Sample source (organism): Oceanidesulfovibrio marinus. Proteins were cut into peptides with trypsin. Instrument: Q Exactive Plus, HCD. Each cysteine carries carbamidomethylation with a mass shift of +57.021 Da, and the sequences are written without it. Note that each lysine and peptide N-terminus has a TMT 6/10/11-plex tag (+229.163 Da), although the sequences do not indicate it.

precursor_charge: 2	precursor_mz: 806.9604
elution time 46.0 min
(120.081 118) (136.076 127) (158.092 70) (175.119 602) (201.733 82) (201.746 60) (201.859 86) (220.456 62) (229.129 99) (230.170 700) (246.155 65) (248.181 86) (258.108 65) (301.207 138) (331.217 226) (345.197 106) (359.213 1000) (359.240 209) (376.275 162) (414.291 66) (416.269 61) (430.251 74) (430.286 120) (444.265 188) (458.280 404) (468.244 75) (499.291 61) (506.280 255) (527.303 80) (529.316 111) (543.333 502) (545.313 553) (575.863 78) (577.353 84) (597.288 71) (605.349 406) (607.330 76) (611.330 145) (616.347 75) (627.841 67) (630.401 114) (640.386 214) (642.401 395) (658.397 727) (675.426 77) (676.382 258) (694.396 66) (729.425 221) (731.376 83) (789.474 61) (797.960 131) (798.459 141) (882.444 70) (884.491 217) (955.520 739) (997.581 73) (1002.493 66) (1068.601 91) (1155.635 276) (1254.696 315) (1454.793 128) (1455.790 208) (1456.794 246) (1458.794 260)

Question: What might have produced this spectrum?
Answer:
1. EVSIPELQEIAR [very strong, 99%]

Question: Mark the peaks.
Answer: 158.092 (y1-NH3) | 175.119 (y1) | 229.129 (y2-NH3) | 230.170 (intact tag) | 246.155 (y2) | 258.108 (int QE) | 331.217 (a1) | 359.213 (b1) | 359.240 (y3) | 430.286 (a2) | 458.280 (b2) | 468.244 (int PELQ) | 527.303 (b3-H2O) | 545.313 (b3) | 597.288 (int PELQE) | 616.347 (y5) | 630.401 (a4) | 640.386 (b4-H2O) | 658.397 (b4) | 729.425 (y6) | 797.960 (precursor-H2O++) | 798.459 (precursor-H2O++ isotope) | 884.491 (b6) | 955.520 (y8) | 997.581 (b7) | 1068.601 (y9) | 1155.635 (y10)